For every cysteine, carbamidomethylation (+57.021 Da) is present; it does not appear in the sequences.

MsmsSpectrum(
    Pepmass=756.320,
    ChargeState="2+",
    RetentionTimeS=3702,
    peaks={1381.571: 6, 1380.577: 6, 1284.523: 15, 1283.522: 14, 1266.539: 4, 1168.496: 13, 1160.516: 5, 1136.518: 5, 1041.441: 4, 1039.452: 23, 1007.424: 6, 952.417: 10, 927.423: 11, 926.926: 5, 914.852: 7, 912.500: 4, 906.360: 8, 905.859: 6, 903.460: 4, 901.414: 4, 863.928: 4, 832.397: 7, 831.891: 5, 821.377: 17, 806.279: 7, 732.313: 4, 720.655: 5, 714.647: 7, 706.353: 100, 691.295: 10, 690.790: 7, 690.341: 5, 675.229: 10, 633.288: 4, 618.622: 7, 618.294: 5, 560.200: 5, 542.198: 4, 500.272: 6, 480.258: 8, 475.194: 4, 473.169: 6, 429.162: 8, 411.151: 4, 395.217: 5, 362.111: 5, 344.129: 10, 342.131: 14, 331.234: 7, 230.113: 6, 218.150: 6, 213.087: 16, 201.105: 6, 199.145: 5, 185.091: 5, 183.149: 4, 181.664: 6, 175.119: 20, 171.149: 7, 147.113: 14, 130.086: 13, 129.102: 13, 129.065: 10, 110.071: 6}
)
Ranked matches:
- MPDESMDPEAAYR | highly likely, 90%
Formula: C62H94N16O24S2; Theoretical neutral mass: 1510.6068 Da; Backbone bonds with an ion: 9 of 12; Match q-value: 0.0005; Protein: Glutamate decarboxylase (gadB, I6YG46); Order taken from the database: P8-E9, A10-Y12
Peak assignments: 175.119: y1+, 185.091: int PD-CO, 201.105: a2+, 213.087: int PD, 342.131: int PDE, 344.129: b3+, 429.162: int PDES, 473.169: b4+, 480.258: y4+, 542.198: b5-H2O+, 560.200: b5+, 675.229: int PDESMD, 690.790: y12++, 691.295: y12++ isotope, 706.353: y6+, 806.279: b7+, 821.377: y7+, 952.417: y8+, 1039.452: y9+, 1168.496: y10+, 1283.522: y11+, 1284.523: y11+ isotope, 1380.577: y12+, 1381.571: y12+ isotope

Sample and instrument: In terms of species, the sample is from Mycobacterium tuberculosis H37Rv. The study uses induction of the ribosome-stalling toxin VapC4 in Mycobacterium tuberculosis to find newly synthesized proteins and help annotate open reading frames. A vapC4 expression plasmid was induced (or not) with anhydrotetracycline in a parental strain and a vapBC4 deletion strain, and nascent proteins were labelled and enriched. Digestion was done with trypsin. Instrument = Orbitrap Eclipse.